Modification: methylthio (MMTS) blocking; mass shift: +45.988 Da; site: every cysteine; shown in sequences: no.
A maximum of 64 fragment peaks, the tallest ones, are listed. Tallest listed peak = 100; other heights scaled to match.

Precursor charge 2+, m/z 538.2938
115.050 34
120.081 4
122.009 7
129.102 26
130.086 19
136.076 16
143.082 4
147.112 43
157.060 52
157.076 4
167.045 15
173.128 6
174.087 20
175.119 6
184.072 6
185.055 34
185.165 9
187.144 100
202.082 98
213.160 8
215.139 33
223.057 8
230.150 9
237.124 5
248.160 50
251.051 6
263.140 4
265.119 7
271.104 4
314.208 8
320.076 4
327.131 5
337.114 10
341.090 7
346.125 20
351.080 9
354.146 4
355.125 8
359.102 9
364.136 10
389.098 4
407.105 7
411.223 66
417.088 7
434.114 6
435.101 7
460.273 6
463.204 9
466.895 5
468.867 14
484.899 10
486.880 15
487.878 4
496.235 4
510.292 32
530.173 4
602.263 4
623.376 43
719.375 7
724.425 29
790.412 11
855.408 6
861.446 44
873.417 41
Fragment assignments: 187.144 -> a(2)+, 861.446 -> y(8)+, 147.112 -> y(1)+, 215.139 -> b(2)+, 129.102 -> y(1)-H2O+, 130.086 -> y(1)-NH3+, 790.412 -> y(7)+, 314.208 -> y(3)-NH3+, 719.375 -> y(6)+, 460.273 -> y(4)+
Putative peptide: TIAAMQEALK
Match probability: 98%
Runners-up: none close
Monoisotopic mass: 1074.5743 Da
Precursor mass error: -1.2 ppm
Share of listed intensity explained: 27%
Bonds covered: 5 of 9
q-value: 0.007
Neutral mass: 1074.573 Da
Likely interfering peptide: SNCTLVYTK/2 at m/z 537.75, with 202.082 -> b(2)+, 248.160 -> y(2)+, 351.080 -> b(3)+, 411.223 -> y(3)+, 510.292 -> y(4)+, 623.376 -> y(5)+, 724.425 -> y(6)+, 873.417 -> y(7)+

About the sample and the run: Protease used: trypsin. Mass spectrometer Orbitrap Exploris 480, fragmentation HCD.